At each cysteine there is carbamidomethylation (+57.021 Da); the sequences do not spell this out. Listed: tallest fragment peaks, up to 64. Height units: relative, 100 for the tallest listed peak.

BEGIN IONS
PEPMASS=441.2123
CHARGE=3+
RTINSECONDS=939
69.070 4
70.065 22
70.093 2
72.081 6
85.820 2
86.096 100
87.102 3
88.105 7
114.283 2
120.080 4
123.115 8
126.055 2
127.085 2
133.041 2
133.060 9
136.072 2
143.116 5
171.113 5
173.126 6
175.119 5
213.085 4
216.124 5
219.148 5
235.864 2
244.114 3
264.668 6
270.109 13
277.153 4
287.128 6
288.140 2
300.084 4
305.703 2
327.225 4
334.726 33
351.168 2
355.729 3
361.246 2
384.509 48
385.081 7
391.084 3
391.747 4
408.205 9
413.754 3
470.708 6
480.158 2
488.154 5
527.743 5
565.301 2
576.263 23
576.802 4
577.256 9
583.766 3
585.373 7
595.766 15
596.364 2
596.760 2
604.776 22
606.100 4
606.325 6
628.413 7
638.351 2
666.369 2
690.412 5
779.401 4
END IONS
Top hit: IGPDCDVFKDR
Certainty: strong
Close rivals: none in contention
PTMs: only the fixed ones
Calculated monoisotopic mass: 1320.6132 Da
Error: +1.4 ppm
Cleavages seen: 6 of 10
Order not fixed by the main ion series: D4-C5, D6-V7, F8-D10
Peak labels: 70.065: imm. P, 72.081: imm. V, 86.096: imm. L/I, 120.080: imm. F, 143.116: a2, 171.113: b2, 175.119: y1, 270.109: int GPD, 384.509: y9+++, 527.743: y8++, 565.301: y4, 576.263: y9++, 595.766: y10-H2O++, 604.776: y10++, 779.401: y6

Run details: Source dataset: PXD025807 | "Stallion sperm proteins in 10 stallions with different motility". Sampled organism(s): Equus caballus. Sample details: material: spermatozoa; method: reversed-phase UHPLC, positive ESI, Q-TOF, auto MS/MS, label-free. The peptides come from proteins digested with trypsin. Fragmentation by CID.